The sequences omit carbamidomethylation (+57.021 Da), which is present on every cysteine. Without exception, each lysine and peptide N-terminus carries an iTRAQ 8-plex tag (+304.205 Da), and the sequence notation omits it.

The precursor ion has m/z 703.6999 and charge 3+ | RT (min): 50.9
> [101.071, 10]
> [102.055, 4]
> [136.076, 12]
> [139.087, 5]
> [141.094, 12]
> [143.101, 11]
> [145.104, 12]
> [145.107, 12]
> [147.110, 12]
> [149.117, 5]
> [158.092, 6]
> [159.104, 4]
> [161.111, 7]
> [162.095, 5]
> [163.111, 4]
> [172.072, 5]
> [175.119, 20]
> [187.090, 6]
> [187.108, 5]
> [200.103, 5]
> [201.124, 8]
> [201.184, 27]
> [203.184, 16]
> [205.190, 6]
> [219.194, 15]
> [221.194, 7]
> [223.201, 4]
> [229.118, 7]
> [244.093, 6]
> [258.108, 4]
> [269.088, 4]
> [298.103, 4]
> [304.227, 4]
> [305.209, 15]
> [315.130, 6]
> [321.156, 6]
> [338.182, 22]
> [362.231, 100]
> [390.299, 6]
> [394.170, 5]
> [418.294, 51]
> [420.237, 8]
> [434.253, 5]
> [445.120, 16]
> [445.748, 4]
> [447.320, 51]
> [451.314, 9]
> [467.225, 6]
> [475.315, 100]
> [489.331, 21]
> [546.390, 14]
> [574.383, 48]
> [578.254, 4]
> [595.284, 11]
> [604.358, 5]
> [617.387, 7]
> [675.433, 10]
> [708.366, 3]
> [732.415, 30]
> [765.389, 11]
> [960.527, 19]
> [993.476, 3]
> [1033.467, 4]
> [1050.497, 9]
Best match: LAQDLDVGNNGLQEYR [0.99]
Molecular formula: C83[13C]7H145N26[15N]O31
Error: -1.2 ppm
Explained intensity: 32%
From protein: RCG49486 (Pcdhb9, A6J365)
Stretches of unproven order: L5-D6
Peak labels: 175.119 is y1; 338.182 is y2; 467.225 is y3; 595.284 is y4; 708.366 is y5; 765.389 is y6; 993.476 is y8; 1050.497 is y9; 418.294 is b1; 489.331 is b2; 617.387 is b3; 732.415 is b4; 960.527 is b6; 158.092 is y1-NH3; 321.156 is y2-NH3; 578.254 is y4-NH3; 1033.467 is y9-NH3; 390.299 is a1; 315.130 is internal AQD; 101.071 is Q immonium; 102.055 is E immonium; 136.076 is Y immonium; 305.209 is intact tag

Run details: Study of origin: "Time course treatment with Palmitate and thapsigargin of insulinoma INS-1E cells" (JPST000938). Taxonomy: Rattus rattus. Sample details: material: INS-1E insulinoma cells; strain: INS-1E. Enzyme used for proteolysis: trypsin. Precursors were fragmented using HCD; instrument: LTQ Orbitrap Velos.